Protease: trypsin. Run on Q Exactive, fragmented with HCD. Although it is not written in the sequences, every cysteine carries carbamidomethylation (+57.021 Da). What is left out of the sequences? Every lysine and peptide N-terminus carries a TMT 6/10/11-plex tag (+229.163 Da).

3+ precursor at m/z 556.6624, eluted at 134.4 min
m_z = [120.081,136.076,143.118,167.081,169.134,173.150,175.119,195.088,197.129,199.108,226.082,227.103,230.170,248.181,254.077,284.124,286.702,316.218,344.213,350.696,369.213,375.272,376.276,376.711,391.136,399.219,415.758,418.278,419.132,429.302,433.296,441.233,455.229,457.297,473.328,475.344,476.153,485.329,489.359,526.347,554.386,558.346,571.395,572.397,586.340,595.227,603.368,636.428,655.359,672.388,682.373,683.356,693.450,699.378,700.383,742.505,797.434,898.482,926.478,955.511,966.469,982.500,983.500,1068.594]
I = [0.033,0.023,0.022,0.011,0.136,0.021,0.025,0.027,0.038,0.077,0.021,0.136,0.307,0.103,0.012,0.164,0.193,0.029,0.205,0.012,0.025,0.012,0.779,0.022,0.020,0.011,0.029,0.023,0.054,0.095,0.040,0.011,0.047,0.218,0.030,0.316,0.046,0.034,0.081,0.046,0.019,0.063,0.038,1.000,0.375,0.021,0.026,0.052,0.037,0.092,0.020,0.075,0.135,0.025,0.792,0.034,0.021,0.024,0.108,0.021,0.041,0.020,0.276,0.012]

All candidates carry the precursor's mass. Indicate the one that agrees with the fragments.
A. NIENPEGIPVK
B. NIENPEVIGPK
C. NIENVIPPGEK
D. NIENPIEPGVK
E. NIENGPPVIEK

(A)
Series b and y, matched ions: 12 for A, 9 for B, 5 for C, 7 for D and 5 for E.

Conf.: 0.99
Fragment annotation: int PV-CO 169.134 | int PV 197.129 | int PE-CO 199.108 | int PE 227.103 | tag ion 230.170 | int PEG 284.124 | y3++ 286.702 | a1+ 316.218 | b1+ 344.213 | y1+ 376.276 | a2+ 429.302 | b2+ 457.297 | y2+ 475.344 | y3-H2O+ 554.386 | a3+ 558.346 | y3+ 572.397 | b3+ 586.340 | a4+ 672.388 | b4-H2O+ 682.373 | b4-NH3+ 683.356 | b4+ 700.383 | y5+ 742.505 | b5+ 797.434 | a6+ 898.482 | b6+ 926.478 | a7+ 955.511 | b7-NH3+ 966.469 | b7+ 983.500